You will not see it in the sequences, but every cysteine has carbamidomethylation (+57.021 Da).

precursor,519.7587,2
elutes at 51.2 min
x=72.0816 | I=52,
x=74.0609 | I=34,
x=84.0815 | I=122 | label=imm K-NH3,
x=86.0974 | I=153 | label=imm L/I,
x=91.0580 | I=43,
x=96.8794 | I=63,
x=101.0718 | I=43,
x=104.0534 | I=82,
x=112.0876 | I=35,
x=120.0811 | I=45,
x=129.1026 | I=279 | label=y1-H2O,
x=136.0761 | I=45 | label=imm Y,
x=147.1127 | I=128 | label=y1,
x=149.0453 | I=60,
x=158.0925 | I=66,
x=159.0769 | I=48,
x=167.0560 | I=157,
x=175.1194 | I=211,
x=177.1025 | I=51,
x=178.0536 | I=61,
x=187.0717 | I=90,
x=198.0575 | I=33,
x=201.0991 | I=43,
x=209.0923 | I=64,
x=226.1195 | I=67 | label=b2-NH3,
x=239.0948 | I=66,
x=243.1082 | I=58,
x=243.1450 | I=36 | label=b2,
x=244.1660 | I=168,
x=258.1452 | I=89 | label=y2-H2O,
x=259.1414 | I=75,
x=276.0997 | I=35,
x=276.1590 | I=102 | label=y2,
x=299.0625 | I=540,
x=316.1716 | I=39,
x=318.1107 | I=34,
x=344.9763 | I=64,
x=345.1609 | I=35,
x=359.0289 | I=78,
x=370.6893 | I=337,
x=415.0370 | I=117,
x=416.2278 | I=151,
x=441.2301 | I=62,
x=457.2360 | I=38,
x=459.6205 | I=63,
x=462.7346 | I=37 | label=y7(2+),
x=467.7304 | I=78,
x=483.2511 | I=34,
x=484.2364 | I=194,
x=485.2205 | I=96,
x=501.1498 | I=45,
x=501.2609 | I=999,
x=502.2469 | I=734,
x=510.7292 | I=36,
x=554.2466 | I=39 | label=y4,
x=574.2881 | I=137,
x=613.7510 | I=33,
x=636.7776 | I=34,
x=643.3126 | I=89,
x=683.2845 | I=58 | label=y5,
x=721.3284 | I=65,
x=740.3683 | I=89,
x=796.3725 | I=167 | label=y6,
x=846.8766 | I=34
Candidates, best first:
* NKLEYDEK [90%]
Calculated monoisotopic mass: 1037.5029 Da
Share of listed intensity explained: 18%
Backbone bonds with an ion: 6 of 7
Precursor neutral mass: 1037.503 Da
Order not shown by the fragments: Y5-D6

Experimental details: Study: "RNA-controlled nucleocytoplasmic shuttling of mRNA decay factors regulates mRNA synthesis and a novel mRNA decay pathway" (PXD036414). Source organism: Saccharomyces cerevisiae. Conditions of this sample: treatment: anti-FLAG pull-down (bait Xrn1-FLAG); extract: SDS-PAGE in-gel tryptic digest. Peptides were generated by digestion with trypsin. The mass spectrometer used was Q Exactive, with HCD as the fragmentation method.